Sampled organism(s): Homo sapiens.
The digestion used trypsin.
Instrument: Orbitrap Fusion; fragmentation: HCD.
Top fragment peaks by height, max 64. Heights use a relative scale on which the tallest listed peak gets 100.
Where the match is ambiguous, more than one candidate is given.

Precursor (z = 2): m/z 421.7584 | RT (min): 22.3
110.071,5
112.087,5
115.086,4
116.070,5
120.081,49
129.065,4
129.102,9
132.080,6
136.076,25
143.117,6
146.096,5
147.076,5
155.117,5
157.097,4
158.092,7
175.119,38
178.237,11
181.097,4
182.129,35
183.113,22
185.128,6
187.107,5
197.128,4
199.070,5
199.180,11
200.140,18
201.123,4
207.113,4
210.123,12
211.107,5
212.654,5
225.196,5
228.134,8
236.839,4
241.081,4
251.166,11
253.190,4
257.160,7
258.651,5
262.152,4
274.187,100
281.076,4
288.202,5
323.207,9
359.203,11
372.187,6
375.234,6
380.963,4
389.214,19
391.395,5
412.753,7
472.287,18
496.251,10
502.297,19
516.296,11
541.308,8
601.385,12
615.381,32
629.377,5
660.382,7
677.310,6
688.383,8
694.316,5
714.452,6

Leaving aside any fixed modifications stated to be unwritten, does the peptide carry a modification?
No, none to report.

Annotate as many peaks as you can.
y1 = 175.119 | y2 = 274.187 | y3 = 389.214 | y4 = 502.297 | y5 = 615.381 | y6 = 714.452 | b2 = 228.134 | y1-NH3 = 158.092 | y2-NH3 = 257.160 | y3-NH3 = 372.187 | b2-H2O = 210.123 | b2-NH3 = 211.107 | b3-H2O = 323.207 | a2 = 200.140 | prec-H2O^2 = 412.753 | imm R-NH3 = 112.087

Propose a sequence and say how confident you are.
#1 QVLLDVR 99%

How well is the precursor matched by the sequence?
Theoretical m/z 421.7584; mass error +0.1 ppm.